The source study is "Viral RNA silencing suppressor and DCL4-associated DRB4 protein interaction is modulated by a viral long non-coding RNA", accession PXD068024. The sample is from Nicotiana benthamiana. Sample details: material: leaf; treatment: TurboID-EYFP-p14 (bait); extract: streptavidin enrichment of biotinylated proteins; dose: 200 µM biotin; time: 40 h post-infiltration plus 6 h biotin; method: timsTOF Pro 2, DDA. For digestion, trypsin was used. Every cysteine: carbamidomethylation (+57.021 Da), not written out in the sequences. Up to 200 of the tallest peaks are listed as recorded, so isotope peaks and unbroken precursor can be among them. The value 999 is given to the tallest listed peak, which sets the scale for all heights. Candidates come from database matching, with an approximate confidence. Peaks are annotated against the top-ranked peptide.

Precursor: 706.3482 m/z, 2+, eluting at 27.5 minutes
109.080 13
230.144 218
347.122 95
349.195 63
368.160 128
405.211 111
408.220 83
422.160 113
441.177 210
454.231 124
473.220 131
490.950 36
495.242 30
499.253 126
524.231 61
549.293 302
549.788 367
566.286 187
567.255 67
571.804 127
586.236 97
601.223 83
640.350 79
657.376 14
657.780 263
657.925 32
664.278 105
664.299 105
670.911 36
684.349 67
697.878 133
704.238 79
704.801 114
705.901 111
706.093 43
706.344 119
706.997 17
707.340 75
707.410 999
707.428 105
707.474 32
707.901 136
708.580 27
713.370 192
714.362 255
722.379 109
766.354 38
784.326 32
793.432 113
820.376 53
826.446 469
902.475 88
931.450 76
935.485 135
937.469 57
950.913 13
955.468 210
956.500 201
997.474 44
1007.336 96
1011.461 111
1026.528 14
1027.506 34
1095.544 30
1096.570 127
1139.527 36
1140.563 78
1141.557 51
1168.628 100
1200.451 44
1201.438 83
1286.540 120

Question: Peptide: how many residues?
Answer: Residues: 13.

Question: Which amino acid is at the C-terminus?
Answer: Lysine, symbol K.

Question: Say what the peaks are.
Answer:
368.16 → b4-H2O
405.21 → y7-NH3²⁺
408.22 → y3
566.29 → y5
586.24 → b6
706.34 → parent²⁺
713.37 → y6
826.45 → y7
937.47 → y8-H2O
955.47 → y8
1026.53 → y9
1140.56 → y10
1141.56 → y10 13C

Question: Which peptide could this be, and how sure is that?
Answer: EAANAELFASNFK (confidence 99%)

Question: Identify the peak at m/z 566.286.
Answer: The signal at m/z 566.286 is annotated y5: the last 5 residues (ASNFK), charge 1+.